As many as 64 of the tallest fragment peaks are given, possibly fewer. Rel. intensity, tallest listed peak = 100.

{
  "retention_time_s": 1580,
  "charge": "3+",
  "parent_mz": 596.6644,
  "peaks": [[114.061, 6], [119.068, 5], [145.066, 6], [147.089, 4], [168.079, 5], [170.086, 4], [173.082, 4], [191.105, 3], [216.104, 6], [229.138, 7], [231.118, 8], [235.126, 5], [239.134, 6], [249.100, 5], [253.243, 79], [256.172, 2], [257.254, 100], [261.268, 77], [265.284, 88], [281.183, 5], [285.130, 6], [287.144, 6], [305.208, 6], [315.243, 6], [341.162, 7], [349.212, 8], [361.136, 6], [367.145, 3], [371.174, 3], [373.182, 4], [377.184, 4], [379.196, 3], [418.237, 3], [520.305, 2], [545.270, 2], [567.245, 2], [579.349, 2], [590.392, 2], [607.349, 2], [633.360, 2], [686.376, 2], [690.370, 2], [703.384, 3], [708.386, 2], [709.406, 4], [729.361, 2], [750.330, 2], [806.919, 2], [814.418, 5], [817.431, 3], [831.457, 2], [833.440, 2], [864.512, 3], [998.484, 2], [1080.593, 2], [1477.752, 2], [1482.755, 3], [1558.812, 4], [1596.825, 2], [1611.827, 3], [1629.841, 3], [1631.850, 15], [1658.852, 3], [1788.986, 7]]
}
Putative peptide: [+304.2071]-SQSTSEQEK[+304.2071]R
Certainty: fairly confident
Alternative assignments: none
Matched intensity: 4% | Bonds covered: 4 of 9 | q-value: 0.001 | Precursor neutral mass: 1786.971 Da | Residues the ladder does not order: S1-Q2, S5-E6, Q7-R10
Ions assigned: 520.305 is b2, 579.349 is a3, 590.392 is y2-NH3, 607.349 is b3, 690.370 is b4-H2O, 708.386 is b4, 864.512 is y4, 1080.593 is y6, 1596.825 is b9-NH3

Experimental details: Sample from Cricetulus griseus. Sample conditions: run type: fraction series; strain: CHO-K1 GS; material: cells; extract: tryptic peptides, high pH reversed-phase fraction; fraction: fraction 2. Proteolysis was carried out with trypsin. Acquired on timsTOF Pro.